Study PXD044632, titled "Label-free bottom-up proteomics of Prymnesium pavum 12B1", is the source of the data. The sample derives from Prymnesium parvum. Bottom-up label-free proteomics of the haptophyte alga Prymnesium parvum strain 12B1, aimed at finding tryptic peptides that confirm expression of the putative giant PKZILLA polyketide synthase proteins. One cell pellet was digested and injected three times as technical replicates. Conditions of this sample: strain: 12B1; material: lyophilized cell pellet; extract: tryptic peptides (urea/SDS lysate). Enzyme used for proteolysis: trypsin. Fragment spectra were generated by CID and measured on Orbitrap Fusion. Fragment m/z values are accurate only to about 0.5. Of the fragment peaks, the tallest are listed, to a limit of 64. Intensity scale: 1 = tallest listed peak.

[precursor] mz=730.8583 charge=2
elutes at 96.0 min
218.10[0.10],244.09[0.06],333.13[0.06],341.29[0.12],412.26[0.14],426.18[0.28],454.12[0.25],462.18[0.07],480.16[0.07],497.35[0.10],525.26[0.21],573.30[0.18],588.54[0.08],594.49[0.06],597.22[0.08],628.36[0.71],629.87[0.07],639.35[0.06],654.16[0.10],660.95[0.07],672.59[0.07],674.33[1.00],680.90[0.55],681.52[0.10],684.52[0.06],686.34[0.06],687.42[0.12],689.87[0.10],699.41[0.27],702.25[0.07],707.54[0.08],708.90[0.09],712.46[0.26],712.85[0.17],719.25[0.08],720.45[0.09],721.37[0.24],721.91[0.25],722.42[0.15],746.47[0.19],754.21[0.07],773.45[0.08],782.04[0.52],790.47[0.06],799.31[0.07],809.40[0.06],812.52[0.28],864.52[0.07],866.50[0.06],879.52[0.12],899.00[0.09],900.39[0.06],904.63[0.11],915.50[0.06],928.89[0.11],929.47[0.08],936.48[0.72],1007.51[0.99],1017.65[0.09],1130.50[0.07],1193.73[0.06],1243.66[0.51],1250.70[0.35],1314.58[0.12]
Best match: LPGWAGGDLNFDAK
Assignment confidence: confident, 99%
PTMs: none; Formula: C67H97N17O20; Bonds covered: 13 of 13; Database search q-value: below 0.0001; Protein: Uncharacterized protein (AB1Y20_018156, A0AB34JNH8); Position in protein: 228-241
Fragment matches:
218.10 y2
333.13 y3
480.16 y4
594.49 y5
707.54 y6
879.52 y8
936.48 y9
1007.51 y10
1193.73 y11
597.22 y11^2+
1250.70 y12
674.33 y13^2+
454.12 b4
525.26 b5
639.35 b7
754.21 b8
1243.66 b12
1314.58 b13
462.18 y4-H2O
588.54 y11-H2O^2+
426.18 a4
497.35 a5
721.91 prec-H2O^2+